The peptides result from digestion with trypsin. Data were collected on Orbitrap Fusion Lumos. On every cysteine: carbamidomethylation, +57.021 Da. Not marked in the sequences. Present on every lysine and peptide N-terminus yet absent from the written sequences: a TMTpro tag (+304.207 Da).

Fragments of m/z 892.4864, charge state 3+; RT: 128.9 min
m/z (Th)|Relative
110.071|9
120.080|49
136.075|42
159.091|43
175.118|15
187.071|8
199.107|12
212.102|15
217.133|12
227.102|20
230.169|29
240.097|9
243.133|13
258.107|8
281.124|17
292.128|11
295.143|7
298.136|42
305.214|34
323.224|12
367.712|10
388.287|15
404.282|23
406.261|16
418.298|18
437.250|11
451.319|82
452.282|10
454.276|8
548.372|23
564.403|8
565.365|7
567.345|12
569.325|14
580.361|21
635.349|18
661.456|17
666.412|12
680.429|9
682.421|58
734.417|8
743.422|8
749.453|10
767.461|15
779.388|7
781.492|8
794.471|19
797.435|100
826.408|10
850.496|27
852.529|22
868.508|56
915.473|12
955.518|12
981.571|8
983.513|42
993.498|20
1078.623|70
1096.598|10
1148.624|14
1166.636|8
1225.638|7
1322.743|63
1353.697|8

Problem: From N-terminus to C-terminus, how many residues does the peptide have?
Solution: Residue count: 20.

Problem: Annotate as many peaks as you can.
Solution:
y7+: 781.492
y8+: 852.529
y9+: 981.571
y10+: 1078.623
y12+: 1322.743
b1+: 406.261
b2+: 569.325
b4+: 797.435
b5+: 983.513
b6+: 1096.598
b7+: 1225.638
b8+: 1353.697
a5+: 955.518
internal-PE-CO: 199.107
internal-PE: 227.102
internal-EQ-H2O: 240.097
internal-LE: 243.133
internal-EQ: 258.107
internal-PSLR: 454.276
immonium F: 120.080
immonium Y: 136.075
immonium W: 159.091
intact tag: 305.214

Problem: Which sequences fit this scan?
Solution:
1) TYLDWLEQPFPEAVPSLRPL | 99%

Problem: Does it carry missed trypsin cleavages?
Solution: The peptide contains none.